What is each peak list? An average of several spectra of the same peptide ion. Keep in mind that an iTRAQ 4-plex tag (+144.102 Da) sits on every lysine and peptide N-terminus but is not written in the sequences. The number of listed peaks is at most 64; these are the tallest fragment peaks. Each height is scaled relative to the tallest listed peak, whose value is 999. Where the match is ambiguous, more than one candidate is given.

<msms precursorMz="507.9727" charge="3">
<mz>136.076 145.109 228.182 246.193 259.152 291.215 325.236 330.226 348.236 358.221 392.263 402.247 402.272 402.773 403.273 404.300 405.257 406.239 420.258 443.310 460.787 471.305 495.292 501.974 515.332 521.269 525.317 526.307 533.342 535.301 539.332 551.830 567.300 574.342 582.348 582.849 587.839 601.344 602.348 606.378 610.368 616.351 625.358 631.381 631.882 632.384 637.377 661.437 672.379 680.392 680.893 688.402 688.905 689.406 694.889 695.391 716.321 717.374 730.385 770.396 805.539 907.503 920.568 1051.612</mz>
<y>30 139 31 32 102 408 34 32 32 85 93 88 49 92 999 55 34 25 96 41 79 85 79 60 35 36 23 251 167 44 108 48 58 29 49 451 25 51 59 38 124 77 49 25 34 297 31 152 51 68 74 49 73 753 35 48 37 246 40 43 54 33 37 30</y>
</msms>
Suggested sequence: NVLMDKLEK (99%)
Modifications: only the fixed ones; Bond coverage: 8 of 8; Stretches of unproven order: none
Peak identities:
  291.215 y(1)
  420.258 y(2)
  533.342 y(3)
  805.539 y(4)
  403.273 y(4)++
  920.568 y(5)
  460.787 y(5)++
  1051.612 y(6)
  526.307 y(6)++
  582.849 y(7)++
  632.384 y(8)++
  259.152 b(1)
  358.221 b(2)
  471.305 b(3)
  602.348 b(4)
  717.374 b(5)
  495.292 b(6)++
  551.830 b(7)++
  616.351 b(8)++
  402.247 y(2)-H2O
  515.332 y(3)-H2O
  574.342 y(7)-NH3++
  330.226 a(2)
  443.310 a(3)
  501.974 prec-H2O+++
  145.109 intact tag

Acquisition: The sample derives from Plasmodium falciparum. Fragmentation type: HCD.